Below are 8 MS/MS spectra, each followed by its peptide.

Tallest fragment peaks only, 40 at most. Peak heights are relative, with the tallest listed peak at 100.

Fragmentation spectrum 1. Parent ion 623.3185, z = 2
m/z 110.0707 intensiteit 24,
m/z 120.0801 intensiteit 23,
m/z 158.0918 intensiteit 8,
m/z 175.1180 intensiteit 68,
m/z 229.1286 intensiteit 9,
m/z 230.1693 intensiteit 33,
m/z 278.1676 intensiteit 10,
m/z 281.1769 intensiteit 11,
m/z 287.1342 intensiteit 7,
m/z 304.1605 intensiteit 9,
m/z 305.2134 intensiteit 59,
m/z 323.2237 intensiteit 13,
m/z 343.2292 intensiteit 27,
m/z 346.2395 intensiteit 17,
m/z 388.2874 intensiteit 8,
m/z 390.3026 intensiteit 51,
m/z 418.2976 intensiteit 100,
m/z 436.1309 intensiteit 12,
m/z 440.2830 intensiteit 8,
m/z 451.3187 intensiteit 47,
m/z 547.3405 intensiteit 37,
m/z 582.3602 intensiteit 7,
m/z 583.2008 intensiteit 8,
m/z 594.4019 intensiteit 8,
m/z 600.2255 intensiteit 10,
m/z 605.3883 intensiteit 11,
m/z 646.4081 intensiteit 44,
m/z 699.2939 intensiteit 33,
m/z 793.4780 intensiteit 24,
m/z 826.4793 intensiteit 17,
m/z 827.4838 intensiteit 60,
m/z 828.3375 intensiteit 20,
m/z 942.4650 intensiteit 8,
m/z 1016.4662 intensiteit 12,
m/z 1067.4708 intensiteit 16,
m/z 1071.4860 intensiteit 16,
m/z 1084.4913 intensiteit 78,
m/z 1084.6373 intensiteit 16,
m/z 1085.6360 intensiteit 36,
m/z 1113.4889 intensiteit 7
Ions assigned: 175.1180 [y(1)] | 304.1605 [y(2)] | 600.2255 [y(4)] | 699.2939 [y(5)] | 828.3375 [y(6)] | 418.2976 [b(1)] | 547.3405 [b(2)] | 646.4081 [b(3)] | 793.4780 [b(4)] | 942.4650 [b(5)] | 158.0918 [y(1)-NH3] | 287.1342 [y(2)-NH3] | 436.1309 [y(3)-NH3] | 583.2008 [y(4)-NH3] | 390.3026 [a(1)] | 120.0801 [immonium F] | 305.2134 [tag ion]
Putative peptide: [+304.2071]-IEVFC[+45.9877]ER
Certainty: probable, 90%
Close rivals: none
Species: Mus musculus
Measured neutral mass: 1244.622 Da

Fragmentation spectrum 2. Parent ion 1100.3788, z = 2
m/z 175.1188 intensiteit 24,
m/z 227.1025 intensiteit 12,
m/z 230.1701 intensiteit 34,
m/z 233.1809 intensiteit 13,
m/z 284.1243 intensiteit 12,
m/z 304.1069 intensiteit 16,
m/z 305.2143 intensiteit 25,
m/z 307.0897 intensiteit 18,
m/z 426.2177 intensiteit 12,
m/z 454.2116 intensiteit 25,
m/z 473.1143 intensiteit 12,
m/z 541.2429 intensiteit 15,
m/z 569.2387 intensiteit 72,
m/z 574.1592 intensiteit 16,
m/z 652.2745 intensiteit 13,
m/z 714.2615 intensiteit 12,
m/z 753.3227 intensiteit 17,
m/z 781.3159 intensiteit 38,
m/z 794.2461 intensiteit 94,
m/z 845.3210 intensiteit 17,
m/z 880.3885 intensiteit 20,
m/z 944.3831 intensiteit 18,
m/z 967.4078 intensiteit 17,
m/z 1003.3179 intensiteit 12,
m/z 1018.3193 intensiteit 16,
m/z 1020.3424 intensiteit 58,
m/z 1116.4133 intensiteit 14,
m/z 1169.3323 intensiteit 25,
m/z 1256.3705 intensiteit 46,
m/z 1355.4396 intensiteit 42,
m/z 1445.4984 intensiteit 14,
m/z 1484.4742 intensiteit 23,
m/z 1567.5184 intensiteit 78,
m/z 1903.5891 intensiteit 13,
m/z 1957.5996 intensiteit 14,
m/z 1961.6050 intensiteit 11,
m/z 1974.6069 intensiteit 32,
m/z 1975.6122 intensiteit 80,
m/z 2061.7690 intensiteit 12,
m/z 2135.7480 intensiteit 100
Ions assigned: 175.1188 [y(1)] | 473.1143 [y(3)] | 574.1592 [y(4)] | 794.2461 [y(6)] | 1020.3424 [y(8)] | 1169.3323 [y(9)] | 1256.3705 [y(10)] | 1355.4396 [y(11)] | 1484.4742 [y(12)] | 454.2116 [b(1)] | 569.2387 [b(2)] | 845.3210 [b(4)] | 944.3831 [b(5)] | 307.0897 [y(2)-NH3] | 1003.3179 [y(8)-NH3] | 1567.5184 [y(13)-CH4SO] | 652.2745 [b(3)-CH4SO] | 781.3159 [b(4)-CH4SO] | 880.3885 [b(5)-CH4SO] | 1116.4133 [b(7)-CH4SO] | 426.2177 [a(1)] | 541.2429 [a(2)] | 227.1025 [PE internal] | 284.1243 [PEG internal] | 305.2143 [tag ion]
Putative peptide: [+304.2071]-C[+45.9877]DM[+15.9949]EVSC[+45.9877]PEGYTC[+45.9877]C[+45.9877]R
Certainty: probable, 90%
Close rivals: none
Species: Mus musculus
Measured neutral mass: 2198.743 Da

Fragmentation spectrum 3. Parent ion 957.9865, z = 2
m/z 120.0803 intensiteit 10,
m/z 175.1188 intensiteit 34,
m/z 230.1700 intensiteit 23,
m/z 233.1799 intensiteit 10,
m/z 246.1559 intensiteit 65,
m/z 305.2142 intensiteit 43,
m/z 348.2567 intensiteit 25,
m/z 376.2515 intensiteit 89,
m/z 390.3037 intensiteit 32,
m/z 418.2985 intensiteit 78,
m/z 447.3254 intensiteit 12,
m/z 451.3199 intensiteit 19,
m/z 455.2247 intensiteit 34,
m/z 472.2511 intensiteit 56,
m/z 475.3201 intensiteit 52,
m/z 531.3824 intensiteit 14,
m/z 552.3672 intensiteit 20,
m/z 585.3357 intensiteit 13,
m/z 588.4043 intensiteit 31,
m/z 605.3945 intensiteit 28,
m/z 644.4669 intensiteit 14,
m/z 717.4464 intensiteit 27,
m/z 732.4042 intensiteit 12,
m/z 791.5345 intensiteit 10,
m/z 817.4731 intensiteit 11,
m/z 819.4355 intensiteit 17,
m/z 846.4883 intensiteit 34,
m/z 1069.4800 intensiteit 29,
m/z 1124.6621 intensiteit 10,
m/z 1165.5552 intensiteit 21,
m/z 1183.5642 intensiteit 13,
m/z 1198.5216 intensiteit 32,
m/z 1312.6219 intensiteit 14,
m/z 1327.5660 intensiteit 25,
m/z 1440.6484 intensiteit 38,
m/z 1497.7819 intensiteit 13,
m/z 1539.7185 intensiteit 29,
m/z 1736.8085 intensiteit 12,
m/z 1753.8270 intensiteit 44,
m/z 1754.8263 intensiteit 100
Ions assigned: 175.1188 [y(1)] | 246.1559 [y(2)] | 472.2511 [y(4)] | 585.3357 [y(5)] | 732.4042 [y(6)] | 819.4355 [y(7)] | 1069.4800 [y(9)] | 1198.5216 [y(10)] | 1327.5660 [y(11)] | 1440.6484 [y(12)] | 1539.7185 [y(13)] | 376.2515 [b(1)] | 475.3201 [b(2)] | 588.4043 [b(3)] | 717.4464 [b(4)] | 846.4883 [b(5)] | 1183.5642 [b(8)] | 455.2247 [y(4)-NH3] | 1165.5552 [b(8)-H2O] | 1312.6219 [b(9)-H2O] | 348.2567 [a(1)] | 447.3254 [a(2)] | 120.0803 [immonium F] | 305.2142 [tag ion]
Putative peptide: [+304.2071]-AVLEEC[+45.9877]TSFIPEAR
Certainty: probable, 90%
Close rivals: none
Species: Mus musculus
Measured neutral mass: 1913.958 Da

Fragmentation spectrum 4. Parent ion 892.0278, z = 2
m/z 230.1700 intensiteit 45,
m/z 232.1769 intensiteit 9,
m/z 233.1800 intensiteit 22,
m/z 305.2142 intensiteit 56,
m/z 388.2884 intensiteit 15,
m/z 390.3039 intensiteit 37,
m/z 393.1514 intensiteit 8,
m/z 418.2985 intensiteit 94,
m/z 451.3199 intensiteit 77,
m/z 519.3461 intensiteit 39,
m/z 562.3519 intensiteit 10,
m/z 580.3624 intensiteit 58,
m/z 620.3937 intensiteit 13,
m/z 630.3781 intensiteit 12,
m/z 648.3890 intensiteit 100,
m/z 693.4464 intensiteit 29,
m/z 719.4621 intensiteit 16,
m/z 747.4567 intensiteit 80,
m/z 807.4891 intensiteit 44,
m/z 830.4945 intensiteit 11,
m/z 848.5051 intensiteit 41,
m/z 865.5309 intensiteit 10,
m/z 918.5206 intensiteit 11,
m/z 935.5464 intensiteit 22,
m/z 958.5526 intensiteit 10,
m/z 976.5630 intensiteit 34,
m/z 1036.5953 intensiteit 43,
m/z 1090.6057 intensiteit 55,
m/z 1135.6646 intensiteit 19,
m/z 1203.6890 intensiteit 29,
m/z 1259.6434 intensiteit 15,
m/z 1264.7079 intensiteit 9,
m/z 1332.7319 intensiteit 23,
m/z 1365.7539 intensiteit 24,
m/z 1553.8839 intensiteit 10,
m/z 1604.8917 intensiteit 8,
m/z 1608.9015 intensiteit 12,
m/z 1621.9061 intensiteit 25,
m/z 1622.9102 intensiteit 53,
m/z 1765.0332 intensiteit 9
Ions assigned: 451.3199 [y(1)] | 580.3624 [y(2)] | 693.4464 [y(3)] | 807.4891 [y(4)] | 935.5464 [y(5)] | 1036.5953 [y(6)] | 1135.6646 [y(7)] | 1264.7079 [y(8)] | 1365.7539 [y(9)] | 418.2985 [b(1)] | 519.3461 [b(2)] | 648.3890 [b(3)] | 747.4567 [b(4)] | 848.5051 [b(5)] | 976.5630 [b(6)] | 1090.6057 [b(7)] | 1203.6890 [b(8)] | 1332.7319 [b(9)] | 562.3519 [y(2)-H2O] | 918.5206 [y(5)-NH3] | 630.3781 [b(3)-H2O] | 830.4945 [b(5)-H2O] | 958.5526 [b(6)-H2O] | 390.3039 [a(1)] | 620.3937 [a(3)] | 719.4621 [a(4)] | 305.2142 [tag ion]
Putative peptide: (tmtpro)-LTEVTQNIEK(tmtpro)
Certainty: secure, 99%
Close rivals: none
Calculated monoisotopic mass: 1782.0384 Da
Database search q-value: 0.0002
Species: Mus musculus
Measured neutral mass: 1782.041 Da

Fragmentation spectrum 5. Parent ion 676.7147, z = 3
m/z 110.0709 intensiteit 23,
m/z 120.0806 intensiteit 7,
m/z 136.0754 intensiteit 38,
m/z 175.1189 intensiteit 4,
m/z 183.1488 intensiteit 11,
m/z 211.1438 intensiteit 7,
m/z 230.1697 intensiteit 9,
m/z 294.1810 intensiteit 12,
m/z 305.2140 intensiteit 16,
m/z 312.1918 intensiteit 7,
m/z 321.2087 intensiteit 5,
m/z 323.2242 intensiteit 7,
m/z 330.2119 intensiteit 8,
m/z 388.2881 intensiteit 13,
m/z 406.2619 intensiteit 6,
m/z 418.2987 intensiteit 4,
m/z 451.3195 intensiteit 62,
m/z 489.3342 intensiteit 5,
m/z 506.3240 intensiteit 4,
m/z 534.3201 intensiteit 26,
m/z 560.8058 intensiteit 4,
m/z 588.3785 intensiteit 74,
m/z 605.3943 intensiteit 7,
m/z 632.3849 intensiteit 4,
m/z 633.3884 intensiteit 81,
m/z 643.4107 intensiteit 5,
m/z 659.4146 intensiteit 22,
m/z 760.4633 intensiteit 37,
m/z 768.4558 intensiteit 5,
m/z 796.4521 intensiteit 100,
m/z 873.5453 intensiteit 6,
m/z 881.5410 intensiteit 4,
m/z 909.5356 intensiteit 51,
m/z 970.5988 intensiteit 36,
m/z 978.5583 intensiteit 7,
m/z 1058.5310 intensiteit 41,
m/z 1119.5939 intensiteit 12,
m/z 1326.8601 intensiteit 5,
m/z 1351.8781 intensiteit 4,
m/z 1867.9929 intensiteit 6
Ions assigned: 451.3195 [y(1)] | 588.3785 [y(2)] | 659.4146 [y(3)] | 330.2119 [y(3)^2] | 760.4633 [y(4)] | 873.5453 [y(5)] | 970.5988 [y(6)] | 1119.5939 [y(7)] | 406.2619 [b(1)] | 534.3201 [b(3)] | 633.3884 [b(4)] | 796.4521 [b(5)] | 909.5356 [b(6)] | 1058.5310 [b(7)] | 506.3240 [a(3)] | 605.3943 [a(4)] | 768.4558 [a(5)] | 881.5410 [a(6)] | 183.1488 [PL-CO internal] | 211.1438 [PL internal] | 294.1810 [PLT-H2O internal] | 312.1918 [PLT internal] | 110.0709 [immonium H] | 136.0754 [immonium Y] | 305.2140 [tag ion]
Putative peptide: [+304.2071]-TGAVYLC[+45.9877]PLTAHK[+304.2071]
Certainty: probable, 90%
Close rivals: none
Species: Mus musculus
Measured neutral mass: 2027.122 Da

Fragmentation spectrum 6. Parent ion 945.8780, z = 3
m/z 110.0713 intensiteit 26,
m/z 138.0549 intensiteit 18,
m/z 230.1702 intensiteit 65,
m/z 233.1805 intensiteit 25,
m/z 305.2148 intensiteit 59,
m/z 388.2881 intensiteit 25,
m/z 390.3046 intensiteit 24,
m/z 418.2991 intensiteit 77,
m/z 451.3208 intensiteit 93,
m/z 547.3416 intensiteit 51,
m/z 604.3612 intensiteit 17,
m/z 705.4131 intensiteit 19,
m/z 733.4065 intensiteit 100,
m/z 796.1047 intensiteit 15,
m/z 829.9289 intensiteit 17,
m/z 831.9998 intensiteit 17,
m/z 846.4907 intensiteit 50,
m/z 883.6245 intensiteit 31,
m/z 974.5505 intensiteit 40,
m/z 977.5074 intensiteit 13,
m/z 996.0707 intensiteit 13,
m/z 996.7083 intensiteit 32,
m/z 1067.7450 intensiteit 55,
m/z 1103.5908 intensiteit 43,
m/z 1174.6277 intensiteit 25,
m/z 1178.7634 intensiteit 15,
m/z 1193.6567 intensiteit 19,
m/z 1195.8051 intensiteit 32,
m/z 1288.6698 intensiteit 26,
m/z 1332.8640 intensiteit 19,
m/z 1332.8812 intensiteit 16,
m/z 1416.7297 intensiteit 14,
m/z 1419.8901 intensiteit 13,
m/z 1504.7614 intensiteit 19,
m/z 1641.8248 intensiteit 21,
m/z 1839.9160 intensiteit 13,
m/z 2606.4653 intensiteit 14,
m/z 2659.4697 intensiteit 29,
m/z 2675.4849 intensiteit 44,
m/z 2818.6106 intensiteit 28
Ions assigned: 451.3208 [y(1)] | 883.6245 [y(2)] | 996.7083 [y(3)] | 1067.7450 [y(4)] | 1195.8051 [y(5)] | 1332.8640 [y(6)] | 1419.8901 [y(7)] | 418.2991 [b(1)] | 547.3416 [b(2)] | 604.3612 [b(3)] | 733.4065 [b(4)] | 846.4907 [b(5)] | 974.5505 [b(6)] | 1103.5908 [b(7)] | 1174.6277 [b(8)] | 1288.6698 [b(9)] | 1416.7297 [b(10)] | 1839.9160 [b(14)] | 390.3046 [a(1)] | 705.4131 [a(4)] | 110.0713 [immonium H] | 305.2148 [tag ion]
Putative peptide: (tmtpro)-LEGELQEANQSHQALK(tmtpro)K(tmtpro)
Certainty: secure, 99%
Close rivals: none
Calculated monoisotopic mass: 2834.6072 Da
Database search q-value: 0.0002
Species: Mus musculus
Measured neutral mass: 2834.612 Da

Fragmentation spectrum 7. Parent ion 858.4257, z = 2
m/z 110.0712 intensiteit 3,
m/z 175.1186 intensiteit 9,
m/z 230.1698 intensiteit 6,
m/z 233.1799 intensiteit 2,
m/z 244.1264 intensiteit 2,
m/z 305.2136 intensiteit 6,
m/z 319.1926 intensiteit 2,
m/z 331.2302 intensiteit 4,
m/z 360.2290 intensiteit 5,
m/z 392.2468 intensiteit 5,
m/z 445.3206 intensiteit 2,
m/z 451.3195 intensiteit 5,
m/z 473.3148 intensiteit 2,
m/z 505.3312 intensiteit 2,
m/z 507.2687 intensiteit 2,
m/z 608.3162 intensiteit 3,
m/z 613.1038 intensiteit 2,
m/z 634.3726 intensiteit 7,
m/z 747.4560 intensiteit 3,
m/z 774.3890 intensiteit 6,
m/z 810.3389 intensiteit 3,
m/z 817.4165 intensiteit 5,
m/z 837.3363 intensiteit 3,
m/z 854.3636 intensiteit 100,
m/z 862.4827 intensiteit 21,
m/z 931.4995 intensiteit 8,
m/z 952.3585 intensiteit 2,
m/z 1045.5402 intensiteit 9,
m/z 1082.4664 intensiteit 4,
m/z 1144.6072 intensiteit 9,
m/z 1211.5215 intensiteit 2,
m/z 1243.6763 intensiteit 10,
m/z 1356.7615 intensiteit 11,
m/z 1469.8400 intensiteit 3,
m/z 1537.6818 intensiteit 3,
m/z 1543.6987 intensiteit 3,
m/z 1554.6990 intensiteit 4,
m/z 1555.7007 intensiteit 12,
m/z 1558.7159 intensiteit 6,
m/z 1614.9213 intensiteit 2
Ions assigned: 175.1186 [y(1)] | 507.2687 [y(4)] | 608.3162 [y(5)] | 854.3636 [y(7)] | 1082.4664 [y(9)] | 1211.5215 [y(10)] | 392.2468 [b(1)] | 505.3312 [b(2)] | 634.3726 [b(3)] | 747.4560 [b(4)] | 862.4827 [b(5)] | 837.3363 [y(7)-NH3] | 952.3585 [y(8)-NH3] | 305.2136 [tag ion]
Putative peptide: [+304.2071]-SLELDPC[+45.9877]TGFQR
Certainty: probable, 90%
Close rivals: none
Species: Mus musculus
Measured neutral mass: 1714.837 Da

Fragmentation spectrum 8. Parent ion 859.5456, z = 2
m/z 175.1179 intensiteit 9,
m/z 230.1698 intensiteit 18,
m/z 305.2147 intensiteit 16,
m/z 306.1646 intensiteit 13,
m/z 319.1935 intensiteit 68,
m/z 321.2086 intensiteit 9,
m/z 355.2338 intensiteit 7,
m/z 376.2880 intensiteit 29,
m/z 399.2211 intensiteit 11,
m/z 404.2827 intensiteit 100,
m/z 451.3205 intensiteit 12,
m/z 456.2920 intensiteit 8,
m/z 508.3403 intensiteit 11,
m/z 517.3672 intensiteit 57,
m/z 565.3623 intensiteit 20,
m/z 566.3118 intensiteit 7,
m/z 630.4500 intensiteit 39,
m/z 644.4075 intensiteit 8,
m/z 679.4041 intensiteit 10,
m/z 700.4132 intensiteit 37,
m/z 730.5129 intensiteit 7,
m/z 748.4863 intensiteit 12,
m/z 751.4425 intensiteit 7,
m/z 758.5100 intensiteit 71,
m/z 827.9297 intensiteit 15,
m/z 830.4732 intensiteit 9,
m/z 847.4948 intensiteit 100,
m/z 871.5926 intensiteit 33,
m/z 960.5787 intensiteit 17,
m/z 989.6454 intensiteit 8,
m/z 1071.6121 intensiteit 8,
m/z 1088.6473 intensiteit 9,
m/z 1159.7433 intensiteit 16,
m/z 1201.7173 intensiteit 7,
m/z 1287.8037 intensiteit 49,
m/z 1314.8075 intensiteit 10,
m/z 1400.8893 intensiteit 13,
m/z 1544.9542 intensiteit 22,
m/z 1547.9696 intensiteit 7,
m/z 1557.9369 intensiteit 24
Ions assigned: 451.3205 [y(1)] | 508.3403 [y(2)] | 565.3623 [y(3)] | 679.4041 [y(4)] | 847.4948 [y(6)] | 960.5787 [y(7)] | 1088.6473 [y(8)] | 1201.7173 [y(9)] | 1314.8075 [y(10)] | 404.2827 [b(1)] | 517.3672 [b(2)] | 630.4500 [b(3)] | 758.5100 [b(4)] | 871.5926 [b(5)] | 830.4732 [y(6)-NH3] | 1071.6121 [y(8)-NH3] | 376.2880 [a(1)] | 730.5129 [a(4)] | 355.2338 [IIQ internal] | 305.2147 [tag ion]
Putative peptide: (tmtpro)-VIIQLPANGGK(tmtpro)
Certainty: secure, 99%
Close rivals: none
Calculated monoisotopic mass: 1717.0747 Da
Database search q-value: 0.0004
Species: Mus musculus
Measured neutral mass: 1717.077 Da

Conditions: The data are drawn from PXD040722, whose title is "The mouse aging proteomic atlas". Taxonomy: Mus musculus. The sample was digested using trypsin. What were the spectra measured on? Orbitrap Fusion Lumos.